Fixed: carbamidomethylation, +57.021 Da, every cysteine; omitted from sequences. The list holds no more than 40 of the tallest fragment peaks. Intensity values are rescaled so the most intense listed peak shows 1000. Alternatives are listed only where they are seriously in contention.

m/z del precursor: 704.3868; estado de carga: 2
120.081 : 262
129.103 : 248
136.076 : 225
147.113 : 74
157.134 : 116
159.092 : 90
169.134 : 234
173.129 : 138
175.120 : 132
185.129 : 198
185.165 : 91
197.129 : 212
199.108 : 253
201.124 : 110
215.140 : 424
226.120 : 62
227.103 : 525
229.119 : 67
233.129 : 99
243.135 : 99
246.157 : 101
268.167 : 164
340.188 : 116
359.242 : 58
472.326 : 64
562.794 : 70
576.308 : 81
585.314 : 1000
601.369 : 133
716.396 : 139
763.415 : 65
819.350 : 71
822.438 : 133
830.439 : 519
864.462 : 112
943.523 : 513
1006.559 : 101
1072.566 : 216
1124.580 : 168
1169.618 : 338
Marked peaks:
ion	m/z
y1	175.120
y7	763.415
y8	864.462
y10	1124.580
y10++	562.794
b2	185.129
a2	157.134
imm Y	136.076
Putative peptide: IAVPYTGMIVSTR
Reliability: 0.90
Modified residues: none
Molecular formula: C63H106N16O18S
Theoretical neutral mass: 1406.7592 Da
Mass error: -0.1 ppm
Intensity explained: 14%

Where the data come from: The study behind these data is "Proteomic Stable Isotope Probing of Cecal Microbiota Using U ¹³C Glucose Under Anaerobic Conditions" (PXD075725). Proteomic stable isotope probing was used to identify active members of mouse cecal microbiota that assimilate carbon from glucose. Cecal microbiota were incubated anaerobically in deoxygenated M9 medium with 100% U-13C glucose, and proteins were analysed by metaproteomics to measure 13C incorporation. Sample conditions: organism: mouse cecal microbiota; treatment: 100% U-13C glucose labelling; medium: deoxygenated M9 medium with 0.3 g/L sodium thioglycolate; setting: anaerobic incubation. Protein cleavage by trypsin. The fragmentation method was HCD, and the measurements were made on Orbitrap Fusion Lumos.